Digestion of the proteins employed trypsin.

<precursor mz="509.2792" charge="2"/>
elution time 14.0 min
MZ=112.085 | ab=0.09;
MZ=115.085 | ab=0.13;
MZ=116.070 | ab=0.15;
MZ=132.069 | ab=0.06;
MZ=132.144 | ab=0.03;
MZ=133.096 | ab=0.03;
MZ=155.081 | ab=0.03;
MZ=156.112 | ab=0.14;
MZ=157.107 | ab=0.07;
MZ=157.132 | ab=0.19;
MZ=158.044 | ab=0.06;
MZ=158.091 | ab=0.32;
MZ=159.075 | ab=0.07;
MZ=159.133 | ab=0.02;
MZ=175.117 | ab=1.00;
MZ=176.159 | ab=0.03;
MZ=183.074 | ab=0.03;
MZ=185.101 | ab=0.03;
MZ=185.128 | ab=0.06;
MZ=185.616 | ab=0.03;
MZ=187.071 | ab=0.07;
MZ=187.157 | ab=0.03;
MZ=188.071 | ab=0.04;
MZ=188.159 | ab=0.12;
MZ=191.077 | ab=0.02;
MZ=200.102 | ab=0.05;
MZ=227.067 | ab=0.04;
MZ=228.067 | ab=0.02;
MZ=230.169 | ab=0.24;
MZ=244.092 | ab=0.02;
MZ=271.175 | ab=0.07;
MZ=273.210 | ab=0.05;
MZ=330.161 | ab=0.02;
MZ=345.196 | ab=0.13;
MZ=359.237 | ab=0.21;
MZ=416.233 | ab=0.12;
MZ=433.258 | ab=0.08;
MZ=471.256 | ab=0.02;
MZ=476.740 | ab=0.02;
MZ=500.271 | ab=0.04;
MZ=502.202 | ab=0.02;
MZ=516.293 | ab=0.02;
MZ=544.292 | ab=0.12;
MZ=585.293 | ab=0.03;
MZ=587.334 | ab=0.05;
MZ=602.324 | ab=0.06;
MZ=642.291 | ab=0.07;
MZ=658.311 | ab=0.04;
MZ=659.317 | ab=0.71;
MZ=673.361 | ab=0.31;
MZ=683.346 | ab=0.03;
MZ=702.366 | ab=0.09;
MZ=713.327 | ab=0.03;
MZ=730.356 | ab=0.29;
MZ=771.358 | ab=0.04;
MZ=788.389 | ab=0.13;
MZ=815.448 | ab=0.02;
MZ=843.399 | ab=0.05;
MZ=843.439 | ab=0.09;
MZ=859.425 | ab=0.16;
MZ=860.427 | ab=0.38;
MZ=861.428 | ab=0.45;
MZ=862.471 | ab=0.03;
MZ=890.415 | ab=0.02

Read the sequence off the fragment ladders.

Precursor neutral mass is 1016.544 Da (m/z 509.2792, charge state 2+).

y ions read from the C-terminal end; the starting point is water plus a proton (19.018):
y1 175.117: +156.099 = R
y3 359.237: +184.120 = maybe A + L/I; order not shown
y5 602.324: +243.087 = maybe D + Q, or E + N, or G + W; order not shown
y6 673.361: +71.037 = A
Spacing between the final y ion and MH+: 344.19 = D with the terminal +229.16

Here is the b series, read from the N-terminus and starting from a proton (1.007):
b1 345.196: +344.189 = D with the terminal +229.16
b2 416.233: +71.037 = A
b3 544.292: +128.059 = Q
b4 659.317: +115.025 = D
b5 730.356: +71.039 = A
b6 843.439: +113.083 = L/I
What remains between the final b ion and the whole peptide (MH+, less water)? 156.10 = R

[TMT6plex]-DAQDALR, calculated mass 1016.545 Da, is the peptide that was matched. The masses do not tell L from I, so that choice is not read from the ladders.

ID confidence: 95%
Peak assignments: 112.09 (immonium R-NH3); 157.11 (y1-H2O); 157.13 (int AL-CO); 158.09 (y1-NH3); 159.08 (int DA-CO); 175.12 (y1); 185.13 (int AL); 187.07 (int DA); 200.10 (int AQ); 230.17 (intact tag); 244.09 (int QD); 271.18 (y2-NH3); 345.20 (b1); 359.24 (y3); 416.23 (b2); 500.27 (precursor-H2O++); 516.29 (a3); 544.29 (b3); 585.29 (y5-NH3); 602.32 (y5); 642.29 (b4-NH3); 659.32 (b4); 673.36 (y6); 713.33 (b5-NH3); 730.36 (b5); 815.45 (a6); 843.44 (b6)